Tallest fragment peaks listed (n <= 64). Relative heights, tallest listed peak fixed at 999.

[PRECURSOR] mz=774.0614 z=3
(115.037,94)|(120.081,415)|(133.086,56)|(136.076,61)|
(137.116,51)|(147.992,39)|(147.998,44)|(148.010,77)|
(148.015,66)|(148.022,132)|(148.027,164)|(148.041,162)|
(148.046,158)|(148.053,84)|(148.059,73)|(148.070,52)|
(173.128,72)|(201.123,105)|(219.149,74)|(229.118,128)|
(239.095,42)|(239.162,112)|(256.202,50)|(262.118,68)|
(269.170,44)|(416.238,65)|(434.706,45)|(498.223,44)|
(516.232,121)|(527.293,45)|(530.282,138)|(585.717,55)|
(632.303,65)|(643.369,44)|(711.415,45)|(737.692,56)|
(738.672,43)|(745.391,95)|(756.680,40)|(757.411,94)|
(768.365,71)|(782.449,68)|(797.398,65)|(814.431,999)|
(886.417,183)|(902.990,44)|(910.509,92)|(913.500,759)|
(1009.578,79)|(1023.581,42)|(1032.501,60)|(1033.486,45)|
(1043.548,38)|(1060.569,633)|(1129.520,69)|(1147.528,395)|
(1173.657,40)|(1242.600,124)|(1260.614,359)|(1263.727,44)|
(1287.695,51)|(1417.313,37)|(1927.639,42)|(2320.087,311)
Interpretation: VEGTEPTTAFNLFVGNLNFNK(+8) (0.99)
Chemical formula: C99[13C]6H158N24[15N]2O33 | Bond coverage: 13 of 20 | From protein: Nucleolin (NCL, P19338) | Protein positions: 298-318 | Species: Homo sapiens | Residues whose order the peaks leave open: V1-E2, G3-E5, P6-A9, N20-K21
Peak assignments:
(115.037,94) <none>|(120.081,415) <immonium F>|(133.086,56) <none>|(136.076,61) <none>|
(137.116,51) <y1-H2O>|(147.992,39) <none>|(147.998,44) <none>|(148.010,77) <none>|
(148.015,66) <none>|(148.022,132) <none>|(148.027,164) <none>|(148.041,162) <none>|
(148.046,158) <none>|(148.053,84) <none>|(148.059,73) <none>|(148.070,52) <none>|
(173.128,72) <none>|(201.123,105) <a2>|(219.149,74) <none>|(229.118,128) <b2>|
(239.095,42) <none>|(239.162,112) <none>|(256.202,50) <none>|(262.118,68) <int. FN>|
(269.170,44) <y2>|(416.238,65) <y3>|(434.706,45) <none>|(498.223,44) <b5-H2O>|
(516.232,121) <b5>|(527.293,45) <none>|(530.282,138) <y4>|(585.717,55) <none>|
(632.303,65) <int. PTTAFN>|(643.369,44) <y5>|(711.415,45) <none>|(737.692,56) <none>|
(738.672,43) <none>|(745.391,95) <none>|(756.680,40) <none>|(757.411,94) <y6>|
(768.365,71) <none>|(782.449,68) <none>|(797.398,65) <y7-NH3>|(814.431,999) <y7>|
(886.417,183) <b9>|(902.990,44) <none>|(910.509,92) <none>|(913.500,759) <y8>|
(1009.578,79) <none>|(1023.581,42) <none>|(1032.501,60) <none>|(1033.486,45) <b10>|
(1043.548,38) <y9-NH3>|(1060.569,633) <y9>|(1129.520,69) <b11-H2O>|(1147.528,395) <b11>|
(1173.657,40) <y10>|(1242.600,124) <b12-H2O>|(1260.614,359) <b12>|(1263.727,44) <none>|
(1287.695,51) <y11>|(1417.313,37) <none>|(1927.639,42) <none>|(2320.087,311) <none>

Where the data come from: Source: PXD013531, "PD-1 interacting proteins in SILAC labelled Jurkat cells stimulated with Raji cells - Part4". The sample comes from Homo sapiens. Sample conditions: strain: Jurkat T cells with heavy-labelled Raji B cells; material: PD-1-OST affinity-purified complexes from cell lysate; extract: Strep-Tactin affinity purification. Digest: trypsin. The measurements were made on Orbitrap Fusion Lumos. The peak lists were processed by MaxQuant, which moves fragments of known charge to their 1+ m/z.